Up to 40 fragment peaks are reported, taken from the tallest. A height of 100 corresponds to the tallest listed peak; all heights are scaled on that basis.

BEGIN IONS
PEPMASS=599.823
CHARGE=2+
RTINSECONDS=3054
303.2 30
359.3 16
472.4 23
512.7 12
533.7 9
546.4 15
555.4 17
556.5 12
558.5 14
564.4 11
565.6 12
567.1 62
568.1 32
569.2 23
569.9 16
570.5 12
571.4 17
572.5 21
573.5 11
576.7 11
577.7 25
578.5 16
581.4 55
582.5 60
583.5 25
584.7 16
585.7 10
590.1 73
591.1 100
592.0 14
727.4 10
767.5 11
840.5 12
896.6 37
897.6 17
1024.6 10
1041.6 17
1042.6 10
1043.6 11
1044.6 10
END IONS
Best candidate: [+229.1629]-ELTGHEQR
Certainty: 99%
Alternatives: n/a
Mods: a TMT 6/10/11-plex tag on the N-terminus | Monoisotopic mass: 1197.6305 Da | Intensity explained: 31% | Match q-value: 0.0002 | Stretches of unproven order: T3-H5
Peak assignments: 303.2 is y2; 727.4 is y6; 840.5 is y7; 359.3 is b1; 472.4 is b2; 767.5 is b5; 896.6 is b6; 1024.6 is b7; 555.4 is b3-H2O; 591.1 is precursor-H2O 2+; 897.6 is b6 iso1

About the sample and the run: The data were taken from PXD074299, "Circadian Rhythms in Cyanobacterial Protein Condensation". The sample analysed here came from Synechococcus elongatus PCC 7942 = FACHB-805. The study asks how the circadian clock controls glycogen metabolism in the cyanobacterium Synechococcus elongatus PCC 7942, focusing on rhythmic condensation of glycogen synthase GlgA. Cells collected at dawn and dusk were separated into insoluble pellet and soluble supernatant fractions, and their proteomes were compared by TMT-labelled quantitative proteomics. Sample conditions: strain: PCC 7942; time: dawn; extract: soluble supernatant fraction. Enzyme: trypsin. MS2 spectra: CID, acquired on Orbitrap Fusion Lumos. MS2 resolution: low (0.5 m/z tolerance).